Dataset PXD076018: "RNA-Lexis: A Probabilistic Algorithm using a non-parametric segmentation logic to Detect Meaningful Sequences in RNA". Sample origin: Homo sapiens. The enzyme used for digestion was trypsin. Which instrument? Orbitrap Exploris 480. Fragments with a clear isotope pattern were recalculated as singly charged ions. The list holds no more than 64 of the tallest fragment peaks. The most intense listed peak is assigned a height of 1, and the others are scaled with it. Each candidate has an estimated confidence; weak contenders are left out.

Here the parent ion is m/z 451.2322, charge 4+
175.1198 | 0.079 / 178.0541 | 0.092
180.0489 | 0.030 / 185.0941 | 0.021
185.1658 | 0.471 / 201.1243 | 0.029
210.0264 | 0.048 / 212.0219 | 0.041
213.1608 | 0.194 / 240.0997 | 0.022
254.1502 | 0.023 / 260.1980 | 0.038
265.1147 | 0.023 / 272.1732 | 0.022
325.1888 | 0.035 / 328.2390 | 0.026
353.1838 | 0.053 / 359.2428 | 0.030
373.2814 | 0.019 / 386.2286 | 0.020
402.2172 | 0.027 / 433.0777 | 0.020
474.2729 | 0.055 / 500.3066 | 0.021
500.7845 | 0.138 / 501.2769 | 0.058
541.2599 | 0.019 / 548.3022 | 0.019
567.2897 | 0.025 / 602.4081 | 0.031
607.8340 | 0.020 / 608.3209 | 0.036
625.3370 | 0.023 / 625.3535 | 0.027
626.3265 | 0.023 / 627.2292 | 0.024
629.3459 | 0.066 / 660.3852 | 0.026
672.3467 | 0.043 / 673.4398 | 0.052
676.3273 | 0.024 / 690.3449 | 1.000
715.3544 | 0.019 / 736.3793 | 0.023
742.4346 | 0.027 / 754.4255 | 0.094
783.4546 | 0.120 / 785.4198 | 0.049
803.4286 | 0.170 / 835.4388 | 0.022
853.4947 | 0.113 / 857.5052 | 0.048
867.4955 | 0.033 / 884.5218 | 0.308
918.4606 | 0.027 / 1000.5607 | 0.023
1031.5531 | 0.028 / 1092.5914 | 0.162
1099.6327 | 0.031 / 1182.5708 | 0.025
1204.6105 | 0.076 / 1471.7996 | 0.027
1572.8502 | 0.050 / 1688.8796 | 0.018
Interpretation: NDTKEDVFVH[+57.0215]QTAIK (0.35)
Fragment ions: y2 = 260.1980; y8++ = 500.7845; y10++ = 607.8340; y6 = 754.4255; y14-H2O++ = 835.4388; y7 = 853.4947; y8 = 1000.5607; y9 = 1099.6327; y12 = 1471.7996; y13 = 1572.8502